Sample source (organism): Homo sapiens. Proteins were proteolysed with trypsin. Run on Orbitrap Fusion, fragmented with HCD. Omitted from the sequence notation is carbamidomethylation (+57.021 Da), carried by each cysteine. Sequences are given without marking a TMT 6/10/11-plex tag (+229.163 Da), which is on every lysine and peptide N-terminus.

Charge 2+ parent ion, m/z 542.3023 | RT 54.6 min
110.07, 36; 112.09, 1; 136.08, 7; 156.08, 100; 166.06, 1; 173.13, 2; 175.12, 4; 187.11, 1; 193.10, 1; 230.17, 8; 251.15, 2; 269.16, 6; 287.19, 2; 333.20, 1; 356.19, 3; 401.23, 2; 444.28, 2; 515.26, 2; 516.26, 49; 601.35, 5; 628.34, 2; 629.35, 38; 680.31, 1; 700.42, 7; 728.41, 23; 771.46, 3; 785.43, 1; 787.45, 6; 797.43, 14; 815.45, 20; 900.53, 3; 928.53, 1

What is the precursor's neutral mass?
Multiplying (m/z − 1.00728) by 2 gives a neutral mass of 1082.590 Da.

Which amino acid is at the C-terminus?
H, that is, histidine.

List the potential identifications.
GGGDLVSIH (near certain)

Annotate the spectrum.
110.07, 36 [Imm-H]; 112.09, 1 [unassigned]; 136.08, 7 [unassigned]; 156.08, 100 [y1]; 166.06, 1 [unassigned]; 173.13, 2 [unassigned]; 175.12, 4 [unassigned]; 187.11, 1 [internal VS]; 193.10, 1 [unassigned]; 230.17, 8 [intact tag]; 251.15, 2 [y2-18]; 269.16, 6 [y2]; 287.19, 2 [b1]; 333.20, 1 [unassigned]; 356.19, 3 [y3]; 401.23, 2 [b3]; 444.28, 2 [unassigned]; 515.26, 2 [unassigned]; 516.26, 49 [b4]; 601.35, 5 [a5]; 628.34, 2 [unassigned]; 629.35, 38 [b5]; 680.31, 1 [unassigned]; 700.42, 7 [a6]; 728.41, 23 [b6]; 771.46, 3 [unassigned]; 785.43, 1 [unassigned]; 787.45, 6 [a7]; 797.43, 14 [unassigned]; 815.45, 20 [b7]; 900.53, 3 [a8]; 928.53, 1 [b8]

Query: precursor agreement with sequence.
The expected m/z is 542.3034, making the error -2.1 ppm.

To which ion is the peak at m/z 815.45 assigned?
The signal at m/z 815.45 corresponds to b7, namely the first 7 residues (GGGDLVS), charge 1+.